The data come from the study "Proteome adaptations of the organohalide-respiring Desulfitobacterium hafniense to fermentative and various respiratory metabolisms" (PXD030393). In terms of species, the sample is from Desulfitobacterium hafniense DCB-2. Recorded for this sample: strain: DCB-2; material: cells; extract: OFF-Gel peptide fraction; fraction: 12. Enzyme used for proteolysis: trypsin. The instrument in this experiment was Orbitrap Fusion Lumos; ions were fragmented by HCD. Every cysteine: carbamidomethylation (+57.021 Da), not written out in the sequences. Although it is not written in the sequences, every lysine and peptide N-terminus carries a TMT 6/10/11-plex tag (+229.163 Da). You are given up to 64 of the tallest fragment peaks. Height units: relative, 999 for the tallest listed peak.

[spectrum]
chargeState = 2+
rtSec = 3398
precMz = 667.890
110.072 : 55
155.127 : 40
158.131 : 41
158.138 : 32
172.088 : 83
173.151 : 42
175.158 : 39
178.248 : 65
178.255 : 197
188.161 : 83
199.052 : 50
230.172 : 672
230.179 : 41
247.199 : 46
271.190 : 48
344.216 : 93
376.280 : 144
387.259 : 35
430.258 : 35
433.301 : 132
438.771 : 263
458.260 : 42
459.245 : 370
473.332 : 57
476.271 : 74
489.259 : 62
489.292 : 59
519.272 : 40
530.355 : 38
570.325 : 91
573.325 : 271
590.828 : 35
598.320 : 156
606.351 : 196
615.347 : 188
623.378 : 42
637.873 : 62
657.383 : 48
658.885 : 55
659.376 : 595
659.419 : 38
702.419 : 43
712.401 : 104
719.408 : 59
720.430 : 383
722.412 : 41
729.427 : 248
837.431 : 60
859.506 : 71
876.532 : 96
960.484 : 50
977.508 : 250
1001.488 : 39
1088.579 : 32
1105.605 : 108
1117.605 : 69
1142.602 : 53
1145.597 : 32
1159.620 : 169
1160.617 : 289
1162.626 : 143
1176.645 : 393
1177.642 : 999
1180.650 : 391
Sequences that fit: {"NDRPW(+3.99)GK": "90%"}
Elemental formula: C53[13C]8H97N15[15N]2O16; Backbone bonds with an ion: 6 of 6; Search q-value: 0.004; Taxon: Desulfitobacterium hafniense; Residues whose order the peaks leave open: none
Fragment assignments: y1 at 376.280, y2 at 433.301, y3 at 623.378, y4 at 720.430, y5 at 876.532, y5++ at 438.771, b1 at 344.216, b2 at 459.245, b3 at 615.347, b4 at 712.401, y3-NH3 at 606.351, y4-H2O at 702.419, y5-NH3 at 859.506, y5-NH3++ at 430.258, b3-NH3 at 598.320, p-H2O++ at 658.885, p-NH3++ at 659.376, intact tag at 230.172